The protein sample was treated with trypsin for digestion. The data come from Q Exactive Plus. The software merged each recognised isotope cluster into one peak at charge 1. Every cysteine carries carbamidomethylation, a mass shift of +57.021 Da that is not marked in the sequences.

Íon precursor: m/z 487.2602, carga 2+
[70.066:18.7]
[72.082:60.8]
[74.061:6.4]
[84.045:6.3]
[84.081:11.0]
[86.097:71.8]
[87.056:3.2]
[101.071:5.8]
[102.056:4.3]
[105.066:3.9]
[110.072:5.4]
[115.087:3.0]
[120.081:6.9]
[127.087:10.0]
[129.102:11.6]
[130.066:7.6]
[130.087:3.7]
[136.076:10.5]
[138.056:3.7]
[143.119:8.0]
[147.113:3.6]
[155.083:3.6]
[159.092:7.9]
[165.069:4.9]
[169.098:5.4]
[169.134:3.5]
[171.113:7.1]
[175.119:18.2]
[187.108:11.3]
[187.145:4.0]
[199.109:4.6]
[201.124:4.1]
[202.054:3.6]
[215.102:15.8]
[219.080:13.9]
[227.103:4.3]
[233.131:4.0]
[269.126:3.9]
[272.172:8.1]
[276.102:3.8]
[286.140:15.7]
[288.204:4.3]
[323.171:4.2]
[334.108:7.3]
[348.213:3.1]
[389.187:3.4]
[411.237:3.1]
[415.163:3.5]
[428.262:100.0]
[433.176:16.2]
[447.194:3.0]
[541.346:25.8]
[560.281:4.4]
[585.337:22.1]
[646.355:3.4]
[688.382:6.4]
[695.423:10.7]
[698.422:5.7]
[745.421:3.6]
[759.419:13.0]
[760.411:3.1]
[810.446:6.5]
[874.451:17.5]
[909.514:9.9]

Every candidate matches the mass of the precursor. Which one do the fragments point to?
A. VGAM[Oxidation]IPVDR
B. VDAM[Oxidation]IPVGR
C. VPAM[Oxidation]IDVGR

The answer is B.

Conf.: 99%
Fragment assignments: 428.262 -> y4, 86.097 -> immonium L/I, 72.082 -> immonium V, 541.346 -> y5, 70.066 -> immonium P, 175.119 -> y1, 874.451 -> y8, 433.176 -> b4, 215.102 -> b2, 286.140 -> b3, 219.080 -> int. AM[Oxidation], 759.419 -> y7, 187.108 -> a2, 695.423 -> y7-CH4SO, 334.108 -> int. DAM[Oxidation], 810.446 -> y8-CH4SO, 688.382 -> y6, 415.163 -> b4-H2O, 411.237 -> y4-NH3, 447.194 -> int. DAM[Oxidation]I